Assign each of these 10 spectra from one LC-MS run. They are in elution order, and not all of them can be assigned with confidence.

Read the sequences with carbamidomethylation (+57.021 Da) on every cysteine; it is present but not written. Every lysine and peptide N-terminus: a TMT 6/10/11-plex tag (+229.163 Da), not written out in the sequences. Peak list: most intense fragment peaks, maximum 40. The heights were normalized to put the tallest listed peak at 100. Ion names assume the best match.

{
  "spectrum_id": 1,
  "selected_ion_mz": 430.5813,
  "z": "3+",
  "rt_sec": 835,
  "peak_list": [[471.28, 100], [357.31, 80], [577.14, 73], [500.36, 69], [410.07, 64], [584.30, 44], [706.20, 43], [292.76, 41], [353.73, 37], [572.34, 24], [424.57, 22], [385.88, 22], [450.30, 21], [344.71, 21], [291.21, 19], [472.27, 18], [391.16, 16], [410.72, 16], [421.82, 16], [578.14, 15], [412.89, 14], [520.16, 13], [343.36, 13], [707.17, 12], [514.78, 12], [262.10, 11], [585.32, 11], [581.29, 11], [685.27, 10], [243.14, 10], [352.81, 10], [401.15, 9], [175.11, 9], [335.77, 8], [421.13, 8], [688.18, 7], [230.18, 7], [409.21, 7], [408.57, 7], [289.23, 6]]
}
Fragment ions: 175.11: y1 +R; 262.10: y2 +S; 577.14: y5 +ESV; 289.23: y5++; 410.07: y7++ +EL; 343.36: b1 +L; 471.28: b2 +Q; 357.31: b4++ +EL; 421.82: b5++ +E; 514.78: b7++ +SV; 412.89: b5-H2O++; 572.34: a3; 424.57: parent-H2O+++; 472.27: b2 13C; 578.14: y5 13C
Best candidate: LQELESVSR [60%]; LQLEESVSR [30%]
The peaks leave doubt about the order of one residue pair.

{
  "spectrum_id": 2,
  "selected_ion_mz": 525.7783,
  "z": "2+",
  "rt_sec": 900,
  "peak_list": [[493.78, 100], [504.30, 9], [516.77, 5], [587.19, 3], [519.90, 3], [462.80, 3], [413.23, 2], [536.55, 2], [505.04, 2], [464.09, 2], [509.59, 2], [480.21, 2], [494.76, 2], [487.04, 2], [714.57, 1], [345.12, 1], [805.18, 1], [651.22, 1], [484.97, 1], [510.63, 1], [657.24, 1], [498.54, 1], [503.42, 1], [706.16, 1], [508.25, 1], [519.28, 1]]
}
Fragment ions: 464.09: y4; 587.19: b3 +DLE; 516.77: parent-H2O++
Best candidate: DLEAM[+15.9949]AR [90%]
PTMs: oxidation on M5 | Mass error: +4.0 ppm | Bond coverage: 1 of 6 | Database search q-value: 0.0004 | Protein: Surfeit locus protein 1 (SURF1, Q15526) | Organism: Homo sapiens

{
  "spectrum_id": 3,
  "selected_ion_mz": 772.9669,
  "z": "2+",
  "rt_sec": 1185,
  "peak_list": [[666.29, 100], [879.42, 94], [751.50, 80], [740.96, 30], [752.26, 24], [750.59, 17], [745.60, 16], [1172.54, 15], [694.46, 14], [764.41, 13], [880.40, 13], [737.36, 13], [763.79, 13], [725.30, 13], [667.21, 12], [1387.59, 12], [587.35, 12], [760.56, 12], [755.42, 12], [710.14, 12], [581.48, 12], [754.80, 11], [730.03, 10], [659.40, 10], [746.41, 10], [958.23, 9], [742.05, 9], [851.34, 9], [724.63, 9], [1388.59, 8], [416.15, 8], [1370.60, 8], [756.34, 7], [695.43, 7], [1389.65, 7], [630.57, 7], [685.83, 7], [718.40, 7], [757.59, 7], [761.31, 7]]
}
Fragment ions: 666.29: y6; 587.35: b1 +K; 750.59: b2 +Y; 879.42: b3 +E; 1172.54: b6 +PPV; 1370.60: b8 +PT; 685.83: b8++; 851.34: a3; 763.79: parent-H2O++; 667.21: y6 13C; 880.40: b3 13C
Best candidate: KYEPPVPTR [98%]
PTMs: only the fixed ones | Mass error: +4.2 ppm | Bond coverage: 5 of 8 | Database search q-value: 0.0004 | Protein: 26S proteasome regulatory subunit 4 (PSMC1, P62191) | Organism: Homo sapiens

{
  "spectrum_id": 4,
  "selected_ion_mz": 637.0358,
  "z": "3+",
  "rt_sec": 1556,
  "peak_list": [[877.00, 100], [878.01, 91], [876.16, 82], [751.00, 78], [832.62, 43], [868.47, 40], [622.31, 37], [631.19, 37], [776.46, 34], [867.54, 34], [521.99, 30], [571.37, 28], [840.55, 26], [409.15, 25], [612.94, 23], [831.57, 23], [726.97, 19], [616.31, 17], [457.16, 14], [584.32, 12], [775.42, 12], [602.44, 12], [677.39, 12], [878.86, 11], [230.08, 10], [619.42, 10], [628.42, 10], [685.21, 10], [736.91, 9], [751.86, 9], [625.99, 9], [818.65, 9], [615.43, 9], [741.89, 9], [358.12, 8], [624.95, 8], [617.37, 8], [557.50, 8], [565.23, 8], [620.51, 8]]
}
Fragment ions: 409.15: y3 +YAR; 867.54: y7; 612.94: y8++ +K; 726.97: y10++ +VE; 776.46: y11++ +V; 358.12: b1 +Q; 457.16: b2 +V; 685.21: b4 +VE; 521.99: b5++ +K; 571.37: b6++ +V; 751.00: b9++ +ETE; 832.62: b10++ +Y; 868.47: b11++ +A; 741.89: b9-H2O++; 677.39: y9++ or b8-H2O++; 631.19: parent-H2O+++
Best candidate: QVVEKVETEYAR [99%]
PTMs: only the fixed ones | Mass error: +7.0 ppm | Bond coverage: 8 of 11 | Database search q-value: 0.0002

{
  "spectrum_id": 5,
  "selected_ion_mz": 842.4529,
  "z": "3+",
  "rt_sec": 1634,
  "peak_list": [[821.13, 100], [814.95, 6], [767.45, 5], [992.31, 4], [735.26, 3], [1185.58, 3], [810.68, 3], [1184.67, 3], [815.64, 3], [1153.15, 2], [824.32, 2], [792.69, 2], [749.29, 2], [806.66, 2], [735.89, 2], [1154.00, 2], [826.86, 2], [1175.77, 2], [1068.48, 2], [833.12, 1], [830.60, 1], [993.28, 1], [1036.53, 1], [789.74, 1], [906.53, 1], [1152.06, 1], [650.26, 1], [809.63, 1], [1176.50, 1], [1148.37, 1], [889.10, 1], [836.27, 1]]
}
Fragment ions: 767.45: y11++; 992.31: b7; 993.28: b7 13C
Best candidate: CFIVGADNVGSKQM[+15.9949]QQIR [90%]
PTMs: oxidation on M14 | Mass error: +2.9 ppm | Bond coverage: 1 of 17 | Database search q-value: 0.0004

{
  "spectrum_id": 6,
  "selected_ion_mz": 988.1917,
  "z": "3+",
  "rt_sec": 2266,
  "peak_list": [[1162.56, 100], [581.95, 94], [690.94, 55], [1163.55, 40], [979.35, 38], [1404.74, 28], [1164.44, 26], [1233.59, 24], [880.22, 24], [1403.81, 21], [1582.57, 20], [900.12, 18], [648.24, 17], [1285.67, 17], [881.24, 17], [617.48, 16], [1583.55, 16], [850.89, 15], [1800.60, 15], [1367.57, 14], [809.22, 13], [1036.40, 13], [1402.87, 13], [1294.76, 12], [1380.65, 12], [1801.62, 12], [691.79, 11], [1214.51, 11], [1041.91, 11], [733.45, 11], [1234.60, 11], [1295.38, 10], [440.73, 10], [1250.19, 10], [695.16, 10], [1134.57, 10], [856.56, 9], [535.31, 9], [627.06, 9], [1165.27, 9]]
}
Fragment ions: 733.45: y2 +KK; 1162.56: y6; 581.95: y6++; 1233.59: y7 +A; 617.48: y7++; 1380.65: y8 +F; 690.94: y8++; 900.12: y12++; 1041.91: y15++ +VGQ; 1134.57: y17++ +NA; 1214.51: y18++ +C; 1250.19: y19++ +A; 1285.67: y20++ +A; 695.16: b4; 809.22: b5 +N; 880.22: b6 +A; 440.73: b6++; 979.35: b7 +V; 1036.40: b8 +G; 1295.38: b10 +QM; 648.24: b10++; 1582.57: b13 +ATD; 1800.60: b15 +FA; 881.24: b6 13C; 1163.55: y6 13C; 1234.60: y7 13C; 1583.55: b13 13C; 1801.62: b15 13C
Best candidate: YAACNAVGQMATDFAPGFQKK [99%]
PTMs: only the fixed ones | Mass error: +2.8 ppm | Bond coverage: 14 of 20 | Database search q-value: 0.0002 | Protein: Importin-5 (IPO5, O00410) | Organism: Homo sapiens

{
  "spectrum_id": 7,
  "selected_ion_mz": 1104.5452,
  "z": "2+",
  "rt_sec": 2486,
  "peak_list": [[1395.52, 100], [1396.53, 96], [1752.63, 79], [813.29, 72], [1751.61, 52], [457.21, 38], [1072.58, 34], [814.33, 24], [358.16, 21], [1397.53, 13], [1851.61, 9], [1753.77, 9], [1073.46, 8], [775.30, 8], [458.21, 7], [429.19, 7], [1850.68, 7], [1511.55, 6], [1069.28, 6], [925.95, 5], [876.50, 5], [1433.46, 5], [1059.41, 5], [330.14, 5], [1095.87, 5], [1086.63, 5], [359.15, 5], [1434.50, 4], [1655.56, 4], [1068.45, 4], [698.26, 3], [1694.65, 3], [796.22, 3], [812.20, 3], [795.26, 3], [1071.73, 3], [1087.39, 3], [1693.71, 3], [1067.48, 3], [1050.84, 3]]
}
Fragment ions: 775.30: y6; 1067.48: y8 +YE; 1395.52: y11 +PAC; 1751.61: y15; 876.50: y15++; 1850.68: y16 +V; 925.95: y16++; 358.16: b1 +Q; 457.21: b2 +V; 698.26: b5 +PGS; 813.29: b6 +D; 1433.46: b11; 1693.71: b13 +FL; 795.26: b6-H2O; 796.22: b6-NH3; 330.14: a1; 429.19: a2; 359.15: b1 13C; 458.21: b2 13C; 814.33: b6 13C; 1396.53: y11 13C; 1434.50: b11 13C; 1694.65: b13 13C
Best candidate: QVPGSDPACYEFLWGPR [90%]
PTMs: only the fixed ones | Mass error: +3.9 ppm | Bond coverage: 7 of 16 | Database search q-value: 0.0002

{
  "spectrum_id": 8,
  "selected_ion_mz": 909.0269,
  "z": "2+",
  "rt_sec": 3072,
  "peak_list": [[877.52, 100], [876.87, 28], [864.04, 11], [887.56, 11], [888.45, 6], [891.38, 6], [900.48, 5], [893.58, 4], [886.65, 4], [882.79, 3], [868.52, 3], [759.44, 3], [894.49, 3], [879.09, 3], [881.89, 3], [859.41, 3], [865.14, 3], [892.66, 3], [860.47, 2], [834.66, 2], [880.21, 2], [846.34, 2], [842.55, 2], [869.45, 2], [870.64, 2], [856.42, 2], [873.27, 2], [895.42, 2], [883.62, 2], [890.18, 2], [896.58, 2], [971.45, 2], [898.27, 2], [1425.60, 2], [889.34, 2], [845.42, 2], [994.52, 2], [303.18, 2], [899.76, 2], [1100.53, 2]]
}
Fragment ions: 303.18: y2 +QR; 759.44: y6; 846.34: b5
Best candidate: VLM[+15.9949]QELVTLIEQR [90%]
PTMs: oxidation on M3 | Mass error: +3.4 ppm | Bond coverage: 3 of 12 | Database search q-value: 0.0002 | Protein: MICAL-like protein 1 (MICALL1, Q8N3F8) | Organism: Homo sapiens

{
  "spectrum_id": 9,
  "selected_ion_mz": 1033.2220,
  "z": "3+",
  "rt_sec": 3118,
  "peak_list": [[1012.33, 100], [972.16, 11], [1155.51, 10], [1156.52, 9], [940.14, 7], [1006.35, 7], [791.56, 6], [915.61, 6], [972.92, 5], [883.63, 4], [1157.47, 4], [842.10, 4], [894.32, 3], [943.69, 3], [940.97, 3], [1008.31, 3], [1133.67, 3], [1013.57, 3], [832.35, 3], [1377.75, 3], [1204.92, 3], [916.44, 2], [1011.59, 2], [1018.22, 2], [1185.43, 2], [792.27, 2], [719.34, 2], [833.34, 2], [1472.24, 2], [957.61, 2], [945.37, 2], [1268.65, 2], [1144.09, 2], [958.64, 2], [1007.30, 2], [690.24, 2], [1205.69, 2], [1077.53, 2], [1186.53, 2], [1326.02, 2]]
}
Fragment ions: 719.34: y7; 832.35: y8 +L; 1155.51: y11 +PLL; 1268.65: y12 +L; 690.24: b4; 1185.43: b9; 791.56: b13++; 842.10: b14++ +T; 915.61: b15++ +M[+15.9949]; 972.16: b16++ +L; 1133.67: b19++ +PLL; 1012.33: b17-NH3++; 1156.52: y11 13C; 1186.53: b9 13C
Best candidate: CGSRPPPGFPGLETM[+15.9949]LPLLLTAVSEGR [90%]
PTMs: oxidation on M15 | Mass error: +4.5 ppm | Bond coverage: 8 of 26 | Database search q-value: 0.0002 | Protein: Multifunctional protein CAD (CAD, P27708) | Organism: Homo sapiens

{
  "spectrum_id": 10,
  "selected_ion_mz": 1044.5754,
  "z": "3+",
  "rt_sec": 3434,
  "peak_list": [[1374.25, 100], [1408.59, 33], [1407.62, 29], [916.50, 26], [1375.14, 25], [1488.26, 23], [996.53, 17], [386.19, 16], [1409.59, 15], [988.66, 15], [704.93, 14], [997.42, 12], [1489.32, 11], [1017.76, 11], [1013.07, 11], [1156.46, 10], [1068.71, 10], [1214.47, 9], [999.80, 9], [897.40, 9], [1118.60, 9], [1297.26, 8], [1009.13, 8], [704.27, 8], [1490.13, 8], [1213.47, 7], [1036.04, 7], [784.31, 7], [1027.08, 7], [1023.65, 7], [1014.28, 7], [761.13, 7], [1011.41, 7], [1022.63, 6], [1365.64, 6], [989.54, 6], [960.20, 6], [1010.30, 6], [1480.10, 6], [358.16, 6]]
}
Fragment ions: 1407.62: y9; 704.27: y9++; 988.66: y15++; 1068.71: y16++ +C; 916.50: y22+++; 386.19: b2 +GV; 784.31: b6; 897.40: b7 +L; 996.53: b8 +V; 1156.46: b9 +C; 1213.47: b10 +G; 358.16: a2; 997.42: b8 13C
Best candidate: GVPGPFLVCGPLSTLPNWMAEFKR [90%]
PTMs: only the fixed ones | Mass error: +5.7 ppm | Bond coverage: 7 of 23 | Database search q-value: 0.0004 | Protein: Lymphoid-specific helicase (HELLS, Q9NRZ9) | Organism: Homo sapiens

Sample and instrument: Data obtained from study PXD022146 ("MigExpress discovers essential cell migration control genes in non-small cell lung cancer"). The biological material was derived from Homo sapiens. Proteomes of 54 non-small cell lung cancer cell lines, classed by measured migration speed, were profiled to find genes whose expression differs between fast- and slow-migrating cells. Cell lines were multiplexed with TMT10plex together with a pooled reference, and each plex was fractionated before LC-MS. Sample details: material: cultured cells (cell lysate); medium: RPMI with 10% FBS. Protein digestion was performed with trypsin. The mass spectrometer used was Orbitrap Fusion Lumos, with CID as the fragmentation method. Fragment m/z values are accurate only to about 0.5.